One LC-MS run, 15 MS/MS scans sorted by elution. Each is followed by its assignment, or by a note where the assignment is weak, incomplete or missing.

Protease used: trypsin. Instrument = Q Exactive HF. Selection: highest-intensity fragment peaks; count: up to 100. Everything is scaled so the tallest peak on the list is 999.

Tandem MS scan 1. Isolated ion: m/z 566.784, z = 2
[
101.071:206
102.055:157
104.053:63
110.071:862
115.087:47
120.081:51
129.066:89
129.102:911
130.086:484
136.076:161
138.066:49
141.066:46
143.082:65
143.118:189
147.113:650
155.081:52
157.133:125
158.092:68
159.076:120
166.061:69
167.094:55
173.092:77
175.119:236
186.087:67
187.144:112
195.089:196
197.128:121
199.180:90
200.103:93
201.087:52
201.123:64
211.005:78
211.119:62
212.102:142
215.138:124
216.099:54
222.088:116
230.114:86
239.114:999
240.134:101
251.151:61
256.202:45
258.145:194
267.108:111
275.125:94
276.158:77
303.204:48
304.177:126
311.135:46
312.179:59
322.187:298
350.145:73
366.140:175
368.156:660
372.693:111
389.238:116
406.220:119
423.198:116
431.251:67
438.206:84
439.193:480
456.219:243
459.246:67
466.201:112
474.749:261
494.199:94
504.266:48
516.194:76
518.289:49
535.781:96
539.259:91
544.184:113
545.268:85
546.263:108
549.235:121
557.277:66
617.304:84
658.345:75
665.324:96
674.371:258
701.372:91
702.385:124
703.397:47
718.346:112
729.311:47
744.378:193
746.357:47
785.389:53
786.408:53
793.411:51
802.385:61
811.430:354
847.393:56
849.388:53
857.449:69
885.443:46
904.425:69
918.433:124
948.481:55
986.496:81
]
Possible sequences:
  LTAETAADANR	90%
Modified residues: none
Chemical formula: C45H77N15O19
Explained intensity: 9%
Order taken from the database: L1-T2, D8-N10
Ion assignments: 175.119 y1, 546.263 y5, 617.304 y6, 718.346 y7, 847.393 y8, 918.433 y9, 215.138 b2, 658.345 b7, 158.092 y1-NH3, 197.128 b2-H2O, 187.144 a2, 102.055 imm E
Probably mixed in: ALHHGIDLEK/2 at m/z 566.81, with 147.113 y1, 276.158 y2, 322.187 b3, 389.238 y3, 459.246 b4, 504.266 y4, 674.371 y6, 744.378 b7, 811.430 y7

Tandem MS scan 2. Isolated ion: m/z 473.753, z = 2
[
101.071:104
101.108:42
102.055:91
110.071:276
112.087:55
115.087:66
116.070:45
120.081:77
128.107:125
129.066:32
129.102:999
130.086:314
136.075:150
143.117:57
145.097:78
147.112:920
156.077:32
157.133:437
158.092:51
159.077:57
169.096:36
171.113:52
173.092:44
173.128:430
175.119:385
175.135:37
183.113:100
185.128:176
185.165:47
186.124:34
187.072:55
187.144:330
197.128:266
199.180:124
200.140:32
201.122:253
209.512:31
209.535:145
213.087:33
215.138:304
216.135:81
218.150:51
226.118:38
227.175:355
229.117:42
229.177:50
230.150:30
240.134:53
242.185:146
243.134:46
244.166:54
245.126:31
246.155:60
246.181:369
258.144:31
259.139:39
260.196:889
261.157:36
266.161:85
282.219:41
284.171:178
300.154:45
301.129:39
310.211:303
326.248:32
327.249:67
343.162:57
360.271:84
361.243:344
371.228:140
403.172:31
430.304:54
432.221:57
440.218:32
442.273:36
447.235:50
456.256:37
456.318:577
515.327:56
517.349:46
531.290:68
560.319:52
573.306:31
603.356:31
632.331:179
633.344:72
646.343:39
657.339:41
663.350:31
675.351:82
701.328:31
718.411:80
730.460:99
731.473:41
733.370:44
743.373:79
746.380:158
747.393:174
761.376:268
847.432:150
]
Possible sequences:
  VTADLYHK	99%
Modified residues: none
Chemical formula: C43H67N11O13
Explained intensity: 33%
Order taken from the database: none
Ion assignments: 147.112 y1, 284.171 y2, 447.235 y3, 560.319 y4, 675.351 y5, 746.380 y6, 847.432 y7, 201.122 b2, 129.102 y1-H2O, 130.086 y1-NH3, 266.161 y2-H2O, 657.339 y5-H2O, 183.113 b2-H2O, 173.128 a2, 244.166 a3, 300.154 internal ADL, 101.108 imm K, 110.071 imm H, 136.075 imm Y

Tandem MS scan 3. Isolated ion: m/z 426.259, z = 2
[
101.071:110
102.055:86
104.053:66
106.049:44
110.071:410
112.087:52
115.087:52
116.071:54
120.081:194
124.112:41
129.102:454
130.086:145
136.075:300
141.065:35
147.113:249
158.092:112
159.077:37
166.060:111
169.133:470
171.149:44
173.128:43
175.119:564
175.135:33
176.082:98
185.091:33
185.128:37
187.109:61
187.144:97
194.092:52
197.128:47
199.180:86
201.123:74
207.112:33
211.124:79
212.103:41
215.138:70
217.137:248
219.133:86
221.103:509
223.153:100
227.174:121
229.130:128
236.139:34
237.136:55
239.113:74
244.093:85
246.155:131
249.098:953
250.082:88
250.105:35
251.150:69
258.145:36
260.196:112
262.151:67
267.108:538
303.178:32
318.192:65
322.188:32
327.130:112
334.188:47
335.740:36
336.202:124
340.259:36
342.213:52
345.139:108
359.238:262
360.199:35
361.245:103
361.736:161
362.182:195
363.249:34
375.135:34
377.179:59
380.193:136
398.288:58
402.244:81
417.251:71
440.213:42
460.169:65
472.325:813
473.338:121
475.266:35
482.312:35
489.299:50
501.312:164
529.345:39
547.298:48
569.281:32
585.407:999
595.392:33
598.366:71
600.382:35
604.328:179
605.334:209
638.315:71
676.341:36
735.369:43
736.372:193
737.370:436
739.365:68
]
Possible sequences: unidentified
Some peaks fit a peptide that may have been co-isolated: HVVPNEVVVQR/3 at m/z 425.91, with 175.119 y1, 237.136 b2, 303.178 y2, 336.202 b3, 402.244 y3, 501.312 y4, 547.298 b5, 600.382 y5, 676.341 b6

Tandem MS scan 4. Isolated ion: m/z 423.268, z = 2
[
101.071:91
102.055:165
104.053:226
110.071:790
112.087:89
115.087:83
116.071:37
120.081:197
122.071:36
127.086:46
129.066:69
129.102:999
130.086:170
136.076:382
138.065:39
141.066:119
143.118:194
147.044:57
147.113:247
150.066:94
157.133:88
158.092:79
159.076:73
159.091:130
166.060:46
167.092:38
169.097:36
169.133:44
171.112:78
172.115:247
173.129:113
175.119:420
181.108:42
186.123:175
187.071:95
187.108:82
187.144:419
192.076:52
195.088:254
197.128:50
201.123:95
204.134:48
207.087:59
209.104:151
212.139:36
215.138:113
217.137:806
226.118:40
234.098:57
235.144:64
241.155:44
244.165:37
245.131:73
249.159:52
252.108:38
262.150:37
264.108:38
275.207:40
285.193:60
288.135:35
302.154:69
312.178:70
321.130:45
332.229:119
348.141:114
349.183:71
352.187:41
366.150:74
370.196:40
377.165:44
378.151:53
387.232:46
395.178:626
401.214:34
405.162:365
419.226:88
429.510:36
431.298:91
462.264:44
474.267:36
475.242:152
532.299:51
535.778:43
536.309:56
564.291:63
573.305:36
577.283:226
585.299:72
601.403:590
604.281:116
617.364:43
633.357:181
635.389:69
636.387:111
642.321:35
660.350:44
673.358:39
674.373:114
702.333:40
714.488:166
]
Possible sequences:
  MIGLVGKK	99%
Modified residues: none
Chemical formula: C38H72N10O9S
Explained intensity: 28%
Order taken from the database: none
Ion assignments: 147.113 y1, 275.207 y2, 332.229 y3, 431.298 y4, 601.403 y6, 714.488 y7, 245.131 b2, 302.154 b3, 129.102 y1-H2O, 130.086 y1-NH3, 217.137 a2, 285.193 internal VGK, 104.053 imm M

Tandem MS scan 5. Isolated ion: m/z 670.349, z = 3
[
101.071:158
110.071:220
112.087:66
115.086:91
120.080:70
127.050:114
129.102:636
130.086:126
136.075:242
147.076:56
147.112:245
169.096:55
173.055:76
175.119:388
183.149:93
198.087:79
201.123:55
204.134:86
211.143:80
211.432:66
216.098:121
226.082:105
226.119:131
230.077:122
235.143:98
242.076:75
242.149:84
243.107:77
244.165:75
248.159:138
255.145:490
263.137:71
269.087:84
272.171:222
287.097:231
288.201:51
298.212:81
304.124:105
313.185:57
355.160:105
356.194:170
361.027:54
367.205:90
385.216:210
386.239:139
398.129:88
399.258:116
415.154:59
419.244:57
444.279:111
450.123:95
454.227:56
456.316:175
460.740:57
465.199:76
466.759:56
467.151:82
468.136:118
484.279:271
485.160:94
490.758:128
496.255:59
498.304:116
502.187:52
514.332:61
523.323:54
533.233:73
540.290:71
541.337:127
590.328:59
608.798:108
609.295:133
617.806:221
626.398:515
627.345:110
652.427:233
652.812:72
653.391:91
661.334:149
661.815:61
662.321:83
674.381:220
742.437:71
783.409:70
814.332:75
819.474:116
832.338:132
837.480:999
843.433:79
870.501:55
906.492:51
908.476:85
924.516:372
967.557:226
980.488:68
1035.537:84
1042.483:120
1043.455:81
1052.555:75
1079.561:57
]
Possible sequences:
  YQQHGMSPLPQEVKPAAK	90%
Modified residues: none
Chemical formula: C89H141N25O26S
Explained intensity: 22%
Order taken from the database: Y1-S7, E12-V13, P15-A17
Ion assignments: 147.112 y1, 386.239 y4, 514.332 y5, 742.437 y7, 870.501 y8, 967.557 y9, 484.279 y9++, 832.338 b7, 465.199 b8++, 1042.483 b9, 129.102 y1-H2O, 130.086 y1-NH3, 201.123 y2-NH3, 814.332 b7-H2O, 101.071 imm Q, 110.071 imm H, 136.075 imm Y

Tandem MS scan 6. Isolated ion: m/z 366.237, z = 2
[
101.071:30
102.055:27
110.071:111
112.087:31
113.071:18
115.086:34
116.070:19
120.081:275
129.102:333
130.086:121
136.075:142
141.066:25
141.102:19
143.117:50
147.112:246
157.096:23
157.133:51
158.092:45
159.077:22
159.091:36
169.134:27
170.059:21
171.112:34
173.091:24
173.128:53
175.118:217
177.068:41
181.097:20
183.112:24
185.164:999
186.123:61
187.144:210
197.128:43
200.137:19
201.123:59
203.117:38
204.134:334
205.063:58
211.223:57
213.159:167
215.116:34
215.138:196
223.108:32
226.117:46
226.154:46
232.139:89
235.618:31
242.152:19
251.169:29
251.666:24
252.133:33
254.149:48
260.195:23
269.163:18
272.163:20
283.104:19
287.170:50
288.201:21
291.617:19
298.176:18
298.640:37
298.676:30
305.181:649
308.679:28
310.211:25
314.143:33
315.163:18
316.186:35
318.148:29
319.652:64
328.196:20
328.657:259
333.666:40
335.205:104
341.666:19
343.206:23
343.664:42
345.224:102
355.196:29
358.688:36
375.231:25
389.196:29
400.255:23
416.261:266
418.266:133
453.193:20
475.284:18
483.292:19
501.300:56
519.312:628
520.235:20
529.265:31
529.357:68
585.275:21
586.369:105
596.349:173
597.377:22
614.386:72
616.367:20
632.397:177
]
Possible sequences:
  VITLTGK	75%
  VLTITGK	20%
The sequence fits with Ile and with Leu.
Ion assignments, taking the likeliest candidate: 147.112 y1, 204.134 y2, 305.181 y3, 418.266 y4, 519.312 y5, 632.397 y6, 213.159 b2, 129.102 y1-H2O, 130.086 y1-NH3, 186.123 y2-H2O, 287.170 y3-H2O, 400.255 y4-H2O, 201.123 y4-NH3++, 501.300 y5-H2O, 614.386 y6-H2O, 185.164 a2, 141.066 internal TG-H2O, 159.077 internal TG, 187.144 internal IT-CO, 197.128 internal IT-H2O, 215.138 internal IT, 298.176 internal TLT-H2O, 316.186 internal TLT

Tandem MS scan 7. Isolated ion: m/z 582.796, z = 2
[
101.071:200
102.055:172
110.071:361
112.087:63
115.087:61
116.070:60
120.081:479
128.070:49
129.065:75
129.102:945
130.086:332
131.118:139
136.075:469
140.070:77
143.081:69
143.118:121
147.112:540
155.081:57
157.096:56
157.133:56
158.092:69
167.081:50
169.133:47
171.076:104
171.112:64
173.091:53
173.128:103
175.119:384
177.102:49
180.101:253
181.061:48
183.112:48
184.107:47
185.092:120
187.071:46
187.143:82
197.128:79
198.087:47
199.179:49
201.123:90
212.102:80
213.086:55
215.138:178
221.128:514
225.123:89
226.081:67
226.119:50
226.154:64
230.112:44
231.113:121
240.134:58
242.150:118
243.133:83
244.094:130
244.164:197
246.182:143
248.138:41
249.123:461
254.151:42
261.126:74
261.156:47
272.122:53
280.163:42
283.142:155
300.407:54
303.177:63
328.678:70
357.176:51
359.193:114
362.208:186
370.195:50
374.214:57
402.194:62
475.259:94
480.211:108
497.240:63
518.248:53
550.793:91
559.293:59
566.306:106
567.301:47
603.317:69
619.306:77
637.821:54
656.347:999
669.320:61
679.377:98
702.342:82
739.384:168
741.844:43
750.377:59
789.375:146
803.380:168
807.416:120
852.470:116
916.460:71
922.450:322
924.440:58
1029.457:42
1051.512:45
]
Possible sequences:
  TFIM(+15.99)PGQQAR	99%
Modified residues: oxidation on M4
Chemical formula: C50H81N15O15S
Explained intensity: 33%
Order taken from the database: T1-F2, G6-Q7, Q8-A9
Ion assignments: 175.119 y1, 374.214 y3, 559.293 y5, 656.347 y6, 328.678 y6++, 803.380 y7, 402.194 y7++, 916.460 y8, 249.123 b2, 362.208 b3, 158.092 y1-NH3, 739.384 y7-CH4SO, 370.195 y7-CH4SO++, 852.470 y8-CH4SO, 231.113 b2-H2O, 221.128 a2, 550.793 p-CH4SO++, 101.071 imm Q, 112.087 imm R-NH3, 120.081 imm F

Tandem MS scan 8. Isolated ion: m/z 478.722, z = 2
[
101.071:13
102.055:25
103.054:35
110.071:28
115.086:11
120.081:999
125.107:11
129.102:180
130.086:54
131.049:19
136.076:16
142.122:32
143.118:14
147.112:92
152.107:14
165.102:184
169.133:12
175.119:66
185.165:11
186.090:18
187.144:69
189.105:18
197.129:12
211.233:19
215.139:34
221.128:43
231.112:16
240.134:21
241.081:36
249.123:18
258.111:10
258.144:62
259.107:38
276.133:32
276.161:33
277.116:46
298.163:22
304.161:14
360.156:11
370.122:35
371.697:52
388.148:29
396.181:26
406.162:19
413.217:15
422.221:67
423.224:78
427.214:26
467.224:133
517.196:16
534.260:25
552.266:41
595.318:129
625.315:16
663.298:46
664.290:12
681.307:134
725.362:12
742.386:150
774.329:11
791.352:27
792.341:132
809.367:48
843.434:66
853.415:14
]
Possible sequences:
  FQEEFEK	99%
Modified residues: none
Chemical formula: C44H61N9O15
Explained intensity: 58%
Order taken from the database: F5-E6
Ion assignments: 147.112 y1, 423.224 y3, 552.266 y4, 681.307 y5, 809.367 y6, 276.133 b2, 129.102 y1-H2O, 130.086 y1-NH3, 258.144 y2-H2O, 534.260 y4-H2O, 663.298 y5-H2O, 664.290 y5-NH3, 791.352 y6-H2O, 792.341 y6-NH3, 396.181 y6-H2O++, 259.107 b2-NH3, 388.148 b3-NH3, 517.196 b4-NH3, 249.123 internal EF-CO, 277.116 internal EF, 406.162 internal EEF, 101.071 imm Q, 102.055 imm E, 120.081 imm F

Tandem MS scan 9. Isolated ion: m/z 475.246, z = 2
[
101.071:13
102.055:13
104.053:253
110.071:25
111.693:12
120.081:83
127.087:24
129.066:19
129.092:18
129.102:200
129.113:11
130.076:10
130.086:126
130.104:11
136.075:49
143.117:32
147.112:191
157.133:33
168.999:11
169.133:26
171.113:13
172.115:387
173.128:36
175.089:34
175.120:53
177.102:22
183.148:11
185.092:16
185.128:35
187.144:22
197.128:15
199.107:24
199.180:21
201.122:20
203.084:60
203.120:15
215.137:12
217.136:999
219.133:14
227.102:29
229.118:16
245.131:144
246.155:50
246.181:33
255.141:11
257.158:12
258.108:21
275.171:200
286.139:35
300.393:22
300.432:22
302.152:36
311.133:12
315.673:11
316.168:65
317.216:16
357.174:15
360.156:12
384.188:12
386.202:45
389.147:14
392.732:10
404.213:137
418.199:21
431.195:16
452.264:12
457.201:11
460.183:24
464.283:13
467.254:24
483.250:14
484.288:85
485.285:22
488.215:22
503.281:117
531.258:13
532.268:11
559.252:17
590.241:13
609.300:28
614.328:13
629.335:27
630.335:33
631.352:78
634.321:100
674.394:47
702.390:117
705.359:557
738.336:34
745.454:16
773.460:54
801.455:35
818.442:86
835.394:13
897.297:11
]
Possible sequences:
  MIAMVEGAK	99%
Modified residues: none
Chemical formula: C40H72N10O12S2
Explained intensity: 64%
Order taken from the database: G7-A8
Ion assignments: 147.112 y1, 275.171 y3, 404.213 y4, 503.281 y5, 634.321 y6, 705.359 y7, 818.442 y8, 245.131 b2, 316.168 b3, 129.102 y1-H2O, 130.086 y1-NH3, 201.122 y2-NH3, 257.158 y3-H2O, 386.202 y4-H2O, 217.136 a2, 101.071 internal GA-CO, 129.066 internal GA, 157.133 internal IA-CO, 175.089 internal AM-CO, 185.128 internal IA, 203.084 internal AM, 229.118 internal VE, 258.108 internal EGA, 286.139 internal VEG, 302.152 internal AMV, 357.174 internal VEGA, 360.156 internal MVE, 431.195 internal AMVE, 102.055 imm E, 104.053 imm M

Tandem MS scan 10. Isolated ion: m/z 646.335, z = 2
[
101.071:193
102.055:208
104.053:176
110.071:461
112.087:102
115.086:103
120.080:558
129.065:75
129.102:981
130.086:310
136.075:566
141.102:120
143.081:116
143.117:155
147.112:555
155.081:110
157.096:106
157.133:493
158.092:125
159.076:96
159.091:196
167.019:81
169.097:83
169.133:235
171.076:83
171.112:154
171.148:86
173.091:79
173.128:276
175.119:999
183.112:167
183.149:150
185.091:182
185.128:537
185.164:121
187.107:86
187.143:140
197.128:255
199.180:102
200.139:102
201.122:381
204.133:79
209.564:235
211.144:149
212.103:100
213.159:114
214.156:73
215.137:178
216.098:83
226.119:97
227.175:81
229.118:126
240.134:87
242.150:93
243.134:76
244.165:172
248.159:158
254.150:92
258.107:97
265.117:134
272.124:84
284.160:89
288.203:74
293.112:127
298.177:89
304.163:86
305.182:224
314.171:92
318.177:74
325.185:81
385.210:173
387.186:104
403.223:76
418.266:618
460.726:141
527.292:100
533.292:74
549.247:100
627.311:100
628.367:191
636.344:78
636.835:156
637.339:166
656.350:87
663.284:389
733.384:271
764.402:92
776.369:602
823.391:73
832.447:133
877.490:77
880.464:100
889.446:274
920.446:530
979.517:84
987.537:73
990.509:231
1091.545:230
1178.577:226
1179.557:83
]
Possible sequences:
  ISTTLLNNMER	99%
Modified residues: none
Chemical formula: C53H94N16O19S
Explained intensity: 27%
Order taken from the database: N8-M9
Ion assignments: 175.119 y1, 304.163 y2, 549.247 y4, 663.284 y5, 776.369 y6, 889.446 y7, 990.509 y8, 1091.545 y9, 1178.577 y10, 201.122 b2, 403.223 b4, 158.092 y1-NH3, 183.112 b2-H2O, 284.160 b3-H2O, 385.210 b4-H2O, 173.128 a2, 637.339 p-H2O++, 102.055 imm E, 104.053 imm M, 112.087 imm R-NH3

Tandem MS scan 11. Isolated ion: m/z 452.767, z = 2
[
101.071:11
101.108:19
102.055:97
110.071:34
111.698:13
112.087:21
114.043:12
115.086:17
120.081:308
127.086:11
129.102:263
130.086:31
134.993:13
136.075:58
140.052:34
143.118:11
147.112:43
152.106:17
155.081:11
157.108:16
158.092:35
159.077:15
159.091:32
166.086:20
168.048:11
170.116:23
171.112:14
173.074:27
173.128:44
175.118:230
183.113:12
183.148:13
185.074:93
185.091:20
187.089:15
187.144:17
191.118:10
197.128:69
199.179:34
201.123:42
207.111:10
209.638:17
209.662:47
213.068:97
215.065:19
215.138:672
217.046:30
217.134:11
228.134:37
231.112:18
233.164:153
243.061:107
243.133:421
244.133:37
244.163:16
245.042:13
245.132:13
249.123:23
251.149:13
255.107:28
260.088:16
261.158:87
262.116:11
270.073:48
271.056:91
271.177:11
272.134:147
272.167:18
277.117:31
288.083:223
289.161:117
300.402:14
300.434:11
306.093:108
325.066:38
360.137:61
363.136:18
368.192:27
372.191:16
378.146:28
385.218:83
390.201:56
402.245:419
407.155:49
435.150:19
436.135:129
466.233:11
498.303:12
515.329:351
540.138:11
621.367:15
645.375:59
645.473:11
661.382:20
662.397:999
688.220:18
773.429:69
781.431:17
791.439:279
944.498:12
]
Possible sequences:
  LEFIINR	95%
Modified residues: none
Chemical formula: C42H69N11O11
Explained intensity: 64%
Order taken from the database: none
Ion assignments: 175.118 y1, 289.161 y2, 402.245 y3, 515.329 y4, 662.397 y5, 791.439 y6, 243.133 b2, 390.201 b3, 157.108 y1-H2O, 158.092 y1-NH3, 272.134 y2-NH3, 385.218 y3-NH3, 498.303 y4-NH3, 645.375 y5-NH3, 773.429 y6-H2O, 372.191 b3-H2O, 215.138 a2, 228.134 internal IN, 233.164 internal FI-CO, 249.123 internal EF-CO, 261.158 internal FI, 277.117 internal EF, 102.055 imm E, 112.087 imm R-NH3, 120.081 imm F

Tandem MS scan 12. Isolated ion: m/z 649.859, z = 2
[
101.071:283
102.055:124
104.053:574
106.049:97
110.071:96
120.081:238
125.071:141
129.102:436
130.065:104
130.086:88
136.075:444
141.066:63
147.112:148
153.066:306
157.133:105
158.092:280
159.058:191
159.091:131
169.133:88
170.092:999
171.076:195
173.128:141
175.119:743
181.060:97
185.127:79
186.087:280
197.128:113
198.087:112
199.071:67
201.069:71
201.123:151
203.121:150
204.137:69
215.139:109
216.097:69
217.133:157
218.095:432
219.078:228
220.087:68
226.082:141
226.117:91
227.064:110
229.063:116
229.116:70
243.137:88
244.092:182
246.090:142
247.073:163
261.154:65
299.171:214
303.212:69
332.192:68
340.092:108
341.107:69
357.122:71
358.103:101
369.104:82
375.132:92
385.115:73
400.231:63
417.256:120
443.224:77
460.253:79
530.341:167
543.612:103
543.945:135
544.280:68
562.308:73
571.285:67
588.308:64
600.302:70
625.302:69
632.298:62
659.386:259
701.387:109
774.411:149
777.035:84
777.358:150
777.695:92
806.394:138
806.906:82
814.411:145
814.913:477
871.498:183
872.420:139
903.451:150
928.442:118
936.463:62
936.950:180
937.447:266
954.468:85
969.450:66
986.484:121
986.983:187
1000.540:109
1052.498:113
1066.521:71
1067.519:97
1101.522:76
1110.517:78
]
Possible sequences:
  NALEGLLQQQGK	90%
Modified residues: none
Chemical formula: C55H95N17O19
Explained intensity: 17%
Order taken from the database: N1-A2, G5-L6
Ion assignments: 147.112 y1, 204.137 y2, 332.192 y3, 460.253 y4, 588.308 y5, 701.387 y6, 871.498 y8, 1000.540 y9, 186.087 b2, 299.171 b3, 129.102 y1-H2O, 130.086 y1-NH3, 443.224 y4-NH3, 571.285 y5-NH3, 158.092 a2, 101.071 imm Q, 102.055 imm E

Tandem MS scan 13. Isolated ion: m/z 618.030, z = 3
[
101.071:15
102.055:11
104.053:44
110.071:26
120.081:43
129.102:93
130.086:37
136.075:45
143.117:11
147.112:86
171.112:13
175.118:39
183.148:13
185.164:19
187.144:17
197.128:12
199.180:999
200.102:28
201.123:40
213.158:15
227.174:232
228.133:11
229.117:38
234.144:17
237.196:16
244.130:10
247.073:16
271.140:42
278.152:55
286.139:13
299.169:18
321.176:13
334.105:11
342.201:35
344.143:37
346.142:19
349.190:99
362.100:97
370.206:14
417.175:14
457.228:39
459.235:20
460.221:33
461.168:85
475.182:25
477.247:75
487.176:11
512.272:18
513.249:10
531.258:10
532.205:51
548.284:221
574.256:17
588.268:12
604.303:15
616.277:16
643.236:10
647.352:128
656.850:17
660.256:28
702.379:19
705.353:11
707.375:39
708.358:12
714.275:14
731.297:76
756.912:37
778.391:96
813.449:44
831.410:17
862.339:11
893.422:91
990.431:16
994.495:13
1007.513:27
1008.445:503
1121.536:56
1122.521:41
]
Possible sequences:
  LLLVTPRPGTLSPWSSK	90%
Modified residues: none
Chemical formula: C86H142N22O23
Explained intensity: 37%
Order taken from the database: P6-S12, P13-W14
Ion assignments: 147.112 y1, 234.144 y2, 321.176 y3, 604.303 y5, 656.850 y12++, 707.375 y13++, 756.912 y14++, 813.449 y15++, 227.174 b2, 129.102 y1-H2O, 130.086 y1-NH3, 199.180 a2
Probably mixed in: LIDDMVAQAMK/2 at m/z 617.81, with 278.152 y2, 342.201 b3, 349.190 y3, 457.228 b4, 477.247 y4, 548.284 y5, 588.268 b5, 647.352 y6, 778.391 y7, 893.422 y8, 1008.445 y9

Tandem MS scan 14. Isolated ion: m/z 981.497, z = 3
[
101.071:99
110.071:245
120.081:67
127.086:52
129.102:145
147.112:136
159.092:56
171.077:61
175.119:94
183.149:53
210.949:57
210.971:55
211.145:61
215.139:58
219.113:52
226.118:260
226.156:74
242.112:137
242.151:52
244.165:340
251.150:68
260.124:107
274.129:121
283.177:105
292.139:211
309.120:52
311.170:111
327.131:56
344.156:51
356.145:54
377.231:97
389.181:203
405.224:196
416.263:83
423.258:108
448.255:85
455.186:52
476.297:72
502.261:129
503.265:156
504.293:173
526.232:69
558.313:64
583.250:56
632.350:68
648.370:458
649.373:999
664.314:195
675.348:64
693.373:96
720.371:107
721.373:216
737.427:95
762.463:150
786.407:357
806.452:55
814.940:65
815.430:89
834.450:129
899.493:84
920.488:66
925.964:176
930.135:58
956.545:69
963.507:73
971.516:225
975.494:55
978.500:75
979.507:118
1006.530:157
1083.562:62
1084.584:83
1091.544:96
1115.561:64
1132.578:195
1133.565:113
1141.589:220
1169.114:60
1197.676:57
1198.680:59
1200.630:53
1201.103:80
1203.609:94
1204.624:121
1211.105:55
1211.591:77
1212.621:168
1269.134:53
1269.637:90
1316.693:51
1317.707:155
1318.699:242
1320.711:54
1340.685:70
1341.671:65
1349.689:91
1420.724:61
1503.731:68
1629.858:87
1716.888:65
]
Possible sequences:
  QSQQAGIAM(+15.99)PQVAIYHAPDINAFATGAR	90%
Modified residues: oxidation on M9
Chemical formula: C128H200N38O40S
Explained intensity: 16%
Order taken from the database: Q1-Q3, Q4-A5, G6-I7, A8-M9, P10-I14, P18-D19, I20-N21, A22-A27
Ion assignments: 175.119 y1, 693.373 y7, 920.488 y9, 1132.578 y11, 1203.609 y12, 1340.685 y13, 1503.731 y14, 1006.530 y19++, 1115.561 y21++, 1200.630 y23++, 344.156 b3, 675.348 y7-H2O, 1083.562 y21-CH4SO++, 327.131 b3-NH3, 455.186 b4-NH3, 526.232 b5-NH3, 583.250 b6-NH3, 101.071 a1, 975.494 p-H2O+++, 110.071 imm H, 120.081 imm F
Probably mixed in: GPHLVQSDGTVPFWAHAGNAIPSADQIR/3 at m/z 981.16, with 292.139 b3, 405.224 b4, 416.263 y3, 504.293 b5, 632.350 b6, 786.407 y7, 899.493 y8, 1084.584 y10, 1091.544 b11, 1349.689 y13, 1420.724 y14

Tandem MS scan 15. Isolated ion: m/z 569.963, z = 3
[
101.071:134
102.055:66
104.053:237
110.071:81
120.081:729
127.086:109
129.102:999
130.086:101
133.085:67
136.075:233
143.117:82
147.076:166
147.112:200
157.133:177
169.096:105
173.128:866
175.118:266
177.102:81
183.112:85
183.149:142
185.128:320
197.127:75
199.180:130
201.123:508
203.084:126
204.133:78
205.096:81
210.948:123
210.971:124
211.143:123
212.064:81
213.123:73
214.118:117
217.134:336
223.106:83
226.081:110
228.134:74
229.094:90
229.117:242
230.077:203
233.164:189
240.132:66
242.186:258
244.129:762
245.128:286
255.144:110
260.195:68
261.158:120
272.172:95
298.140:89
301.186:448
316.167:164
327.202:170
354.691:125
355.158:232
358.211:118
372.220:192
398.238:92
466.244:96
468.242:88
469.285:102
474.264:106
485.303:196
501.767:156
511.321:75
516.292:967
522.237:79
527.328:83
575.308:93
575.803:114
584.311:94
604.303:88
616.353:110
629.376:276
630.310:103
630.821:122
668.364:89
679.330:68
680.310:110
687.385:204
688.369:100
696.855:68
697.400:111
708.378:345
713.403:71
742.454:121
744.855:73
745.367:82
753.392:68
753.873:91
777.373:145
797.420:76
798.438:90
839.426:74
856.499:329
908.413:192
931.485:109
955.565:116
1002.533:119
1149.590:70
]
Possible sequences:
  VESAKDFMIAMLKPQ	99%
Modified residues: none
Chemical formula: C76H126N18O22S2
Explained intensity: 25%
Order taken from the database: V1-E2, S3-D6
Ion assignments: 147.076 y1, 244.129 y2, 372.220 y3, 485.303 y4, 616.353 y5, 687.385 y6, 229.117 b2, 630.310 b6, 777.373 b7, 908.413 b8, 298.140 b3-H2O, 201.123 a2, 316.167 internal MIA, 522.237 internal KDFM, 101.071 imm Q, 102.055 imm E, 104.053 imm M, 120.081 imm F